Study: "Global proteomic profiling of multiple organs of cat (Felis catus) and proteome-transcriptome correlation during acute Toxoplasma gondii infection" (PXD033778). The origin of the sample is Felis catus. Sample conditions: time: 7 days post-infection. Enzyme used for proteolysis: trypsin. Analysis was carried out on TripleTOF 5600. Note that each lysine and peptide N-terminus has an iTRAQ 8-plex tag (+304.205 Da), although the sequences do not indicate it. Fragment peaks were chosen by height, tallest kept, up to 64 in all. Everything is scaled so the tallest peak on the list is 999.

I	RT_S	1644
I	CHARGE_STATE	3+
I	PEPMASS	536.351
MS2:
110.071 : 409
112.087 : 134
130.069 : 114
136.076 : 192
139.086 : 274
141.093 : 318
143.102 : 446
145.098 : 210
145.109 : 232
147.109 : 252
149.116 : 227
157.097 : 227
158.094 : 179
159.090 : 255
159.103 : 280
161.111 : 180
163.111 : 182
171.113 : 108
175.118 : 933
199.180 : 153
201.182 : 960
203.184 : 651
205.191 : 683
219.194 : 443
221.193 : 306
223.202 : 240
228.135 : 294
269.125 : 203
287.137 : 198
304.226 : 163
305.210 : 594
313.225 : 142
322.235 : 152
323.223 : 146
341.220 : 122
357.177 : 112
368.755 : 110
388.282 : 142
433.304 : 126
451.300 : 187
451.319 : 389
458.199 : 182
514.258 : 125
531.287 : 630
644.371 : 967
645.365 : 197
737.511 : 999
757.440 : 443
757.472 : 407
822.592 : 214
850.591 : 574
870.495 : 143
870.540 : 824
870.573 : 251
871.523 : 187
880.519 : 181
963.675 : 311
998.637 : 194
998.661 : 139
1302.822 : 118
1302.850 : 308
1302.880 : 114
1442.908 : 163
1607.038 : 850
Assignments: y_1 = 175.118 | y_5 = 531.287 | y_6 = 644.371 | y_8 = 870.540 | b_1 = 737.511 | b_2 = 850.591 | b_3 = 963.675 | y_1-NH3 = 158.094 | y_2-NH3 = 287.137 | y_5-NH3 = 514.258 | p = 1607.038 | internal LGG = 228.135 | internal ILGG = 341.220 | internal GGLE = 357.177 | imm R-NH3 = 112.087 | tag ion = 305.210
Call: KLILGGLER
Match confidence: 0.99
Chemical formula: C59[13C]14H131N19[15N]2O18; Monoisotopic mass: 1606.0391 Da; Share of listed intensity explained: 39%; Bonds covered: 5 of 8; Protein match: Microsomal triglyceride transfer protein large subunit (MTTP, A0ABI7ZNJ9); Residues: 455-463; Taxon: Felis catus; Neutral mass: 1606.031 Da